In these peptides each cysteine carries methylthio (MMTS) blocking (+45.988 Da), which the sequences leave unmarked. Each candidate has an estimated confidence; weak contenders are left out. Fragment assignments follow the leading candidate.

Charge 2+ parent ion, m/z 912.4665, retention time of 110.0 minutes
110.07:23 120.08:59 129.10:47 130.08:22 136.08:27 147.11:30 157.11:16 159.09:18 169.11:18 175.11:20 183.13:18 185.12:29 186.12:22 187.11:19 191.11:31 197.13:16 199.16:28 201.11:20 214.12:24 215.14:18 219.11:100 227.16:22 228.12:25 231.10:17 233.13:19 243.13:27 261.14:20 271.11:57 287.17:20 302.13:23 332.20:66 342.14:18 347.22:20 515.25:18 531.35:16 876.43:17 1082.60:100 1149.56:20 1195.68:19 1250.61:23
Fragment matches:
531.35	y5
876.43	y8
1149.56	y11
1250.61	y12
219.11	b2
332.20	b3
120.08	immonium F
Proposed sequence: FALLETSSVDDDLASLK [probable, 90%]
Chemical formula: C80H130N18O30 | Precursor mass error: -0.9 ppm | Matched intensity: 26% | Bonds covered: 6 of 16 | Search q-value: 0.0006 | Measured neutral mass: 1822.918 Da | Residues whose order the peaks leave open: F1-A2, L4-E5, S7-V9, L13-K17

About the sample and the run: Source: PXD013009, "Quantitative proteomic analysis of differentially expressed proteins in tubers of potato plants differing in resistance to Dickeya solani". This one is from Solanum tuberosum. Conditions of this sample: material: tuber tissue. The digesting enzyme was trypsin. These spectra were measured on Q Exactive.